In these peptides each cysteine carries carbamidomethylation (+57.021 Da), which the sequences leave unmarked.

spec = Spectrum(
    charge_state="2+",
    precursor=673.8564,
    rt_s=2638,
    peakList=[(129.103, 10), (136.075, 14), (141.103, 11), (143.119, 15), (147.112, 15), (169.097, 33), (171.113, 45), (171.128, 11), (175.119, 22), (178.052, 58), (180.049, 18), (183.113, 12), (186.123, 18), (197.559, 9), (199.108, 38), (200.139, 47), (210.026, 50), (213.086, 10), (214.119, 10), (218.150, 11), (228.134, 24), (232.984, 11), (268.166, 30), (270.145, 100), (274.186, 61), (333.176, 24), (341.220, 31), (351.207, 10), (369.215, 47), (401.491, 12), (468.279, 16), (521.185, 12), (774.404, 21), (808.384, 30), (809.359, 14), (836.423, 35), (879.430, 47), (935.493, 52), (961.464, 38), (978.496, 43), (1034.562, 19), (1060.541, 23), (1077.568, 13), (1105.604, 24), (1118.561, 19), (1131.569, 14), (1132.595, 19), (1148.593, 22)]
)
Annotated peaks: 175.119: y_1, 274.186: y_2, 808.384: y_6, 879.430: y_7, 978.496: y_8, 1077.568: y_9, 1148.593: y_10, 199.108: b_2, 270.145: b_3, 369.215: b_4, 468.279: b_5, 961.464: y_8-17, 1060.541: y_9-17, 1131.569: y_10-17, 351.207: b_4-18, 171.113: a_2, 341.220: a_4, 141.103: internal PA-28, 169.097: internal PA, 268.166: internal PAV
Best candidate: TPAVVAFR(cit)DDVR (0.90)
Elemental formula: C59H95N17O19; Backbone bonds with an ion: 7 of 11; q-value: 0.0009; Measured neutral mass: 1345.698 Da

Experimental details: The digestion used trypsin. Instrument: Q Exactive; fragmentation: HCD.